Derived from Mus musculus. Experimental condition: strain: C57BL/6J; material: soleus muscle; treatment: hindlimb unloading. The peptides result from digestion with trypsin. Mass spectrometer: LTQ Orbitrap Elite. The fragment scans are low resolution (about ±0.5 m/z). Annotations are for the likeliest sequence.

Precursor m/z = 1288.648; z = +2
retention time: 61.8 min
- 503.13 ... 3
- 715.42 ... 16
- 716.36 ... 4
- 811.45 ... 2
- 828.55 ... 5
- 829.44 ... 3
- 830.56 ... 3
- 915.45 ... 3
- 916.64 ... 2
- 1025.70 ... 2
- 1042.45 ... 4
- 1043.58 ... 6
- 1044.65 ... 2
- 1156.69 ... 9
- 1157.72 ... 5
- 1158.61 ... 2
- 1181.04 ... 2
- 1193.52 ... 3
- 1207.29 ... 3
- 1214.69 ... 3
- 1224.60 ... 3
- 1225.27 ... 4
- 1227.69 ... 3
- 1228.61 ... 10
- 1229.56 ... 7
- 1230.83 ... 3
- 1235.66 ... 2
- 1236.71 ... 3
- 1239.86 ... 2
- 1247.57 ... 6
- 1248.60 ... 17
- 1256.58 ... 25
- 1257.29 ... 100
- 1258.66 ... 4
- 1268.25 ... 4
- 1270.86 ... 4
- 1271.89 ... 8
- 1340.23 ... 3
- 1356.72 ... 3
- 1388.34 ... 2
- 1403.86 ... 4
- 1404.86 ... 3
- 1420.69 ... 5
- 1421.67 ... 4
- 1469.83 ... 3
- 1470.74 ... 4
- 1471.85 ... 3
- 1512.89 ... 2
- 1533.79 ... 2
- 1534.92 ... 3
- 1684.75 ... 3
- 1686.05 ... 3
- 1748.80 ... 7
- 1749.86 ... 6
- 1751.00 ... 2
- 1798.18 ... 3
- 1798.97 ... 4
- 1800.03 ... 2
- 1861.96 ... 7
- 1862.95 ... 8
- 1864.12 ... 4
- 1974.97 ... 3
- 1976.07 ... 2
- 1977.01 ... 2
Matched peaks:
503.13: y4
1235.66: y10
1420.69: y12
1533.79: y13
1748.80: y15
1224.60: y21 2+
828.55: b7
915.45: b8
1043.58: b9
1156.69: b10
1470.74: b13
1974.97: b17
811.45: b7-NH3
1025.70: b9-H2O
715.42: y6 or b6
829.44: b7 iso1
916.64: b8 iso1
1044.65: b9 iso1
1157.72: b10 iso1
1421.67: y12 iso1
1471.85: b13 iso1
1749.86: y15 iso1
1976.07: b17 iso1
Ranked matches:
1) KKLETDISQIQGEM(ox)EDIVQEAR | almost certain, 99%
Elemental formula: C107H182N30O41S; Theoretical neutral mass: 2575.2799 Da; Intensity explained: 26%; Bonds covered: 9 of 21; Stretches of unproven order: K2-I7, Q11-G12, M14-I17, Q19-R22